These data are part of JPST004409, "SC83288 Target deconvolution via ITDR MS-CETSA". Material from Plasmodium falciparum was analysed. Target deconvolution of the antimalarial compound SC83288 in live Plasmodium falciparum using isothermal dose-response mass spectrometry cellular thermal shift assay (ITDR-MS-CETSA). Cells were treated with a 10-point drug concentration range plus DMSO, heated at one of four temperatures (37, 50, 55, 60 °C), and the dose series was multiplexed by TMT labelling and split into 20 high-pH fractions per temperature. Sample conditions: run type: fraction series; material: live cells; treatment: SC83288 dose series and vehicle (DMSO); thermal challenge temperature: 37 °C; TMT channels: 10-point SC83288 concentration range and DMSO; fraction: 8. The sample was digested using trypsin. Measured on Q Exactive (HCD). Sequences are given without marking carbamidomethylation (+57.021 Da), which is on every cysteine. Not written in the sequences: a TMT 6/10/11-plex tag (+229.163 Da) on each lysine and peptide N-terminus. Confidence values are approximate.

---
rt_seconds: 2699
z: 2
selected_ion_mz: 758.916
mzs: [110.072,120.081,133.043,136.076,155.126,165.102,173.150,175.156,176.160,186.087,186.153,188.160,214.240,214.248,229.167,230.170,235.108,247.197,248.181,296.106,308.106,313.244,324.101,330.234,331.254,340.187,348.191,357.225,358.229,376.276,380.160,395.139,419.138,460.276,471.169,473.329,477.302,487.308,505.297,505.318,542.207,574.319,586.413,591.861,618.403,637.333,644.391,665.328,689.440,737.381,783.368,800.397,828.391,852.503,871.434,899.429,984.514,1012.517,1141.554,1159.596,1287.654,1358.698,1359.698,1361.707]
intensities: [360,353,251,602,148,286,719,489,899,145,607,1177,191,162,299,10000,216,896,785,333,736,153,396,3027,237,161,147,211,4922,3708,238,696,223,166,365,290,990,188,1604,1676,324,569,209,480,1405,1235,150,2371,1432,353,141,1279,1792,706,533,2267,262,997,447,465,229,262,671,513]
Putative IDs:
1. QFCYALEK, 99%
Mods: only the fixed ones
Formula: C64[13C]8H111N13[15N]2O18S
Calculated monoisotopic mass: 1515.8161 Da
Explained intensity: 79%
Bond coverage: 7 of 7
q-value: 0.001
Protein's organism: Plasmodium falciparum
Neutral mass: 1515.817 Da
Fragment assignments: 120.081: imm. F, 133.043: imm. C(cam), 136.076: imm. Y, 230.170: intact tag, 235.108: internal-YA, 296.106: internal-CY-CO, 308.106: internal-FC, 324.101: internal-CY, 330.234: a1, 348.191: internal-YAL, 358.229: b1, 376.276: y1, 395.139: internal-CYA, 471.169: internal-FCY, 477.302: a2, 487.308: y2-H2O, 505.297: b2, 505.318: y2, 542.207: internal-FCYA, 618.403: y3, 637.333: a3, 665.328: b3, 689.440: y4, 800.397: a4, 828.391: b4, 852.503: y5, 871.434: a5, 899.429: b5, 984.514: a6, 1012.517: b6, 1141.554: b7, 1159.596: y7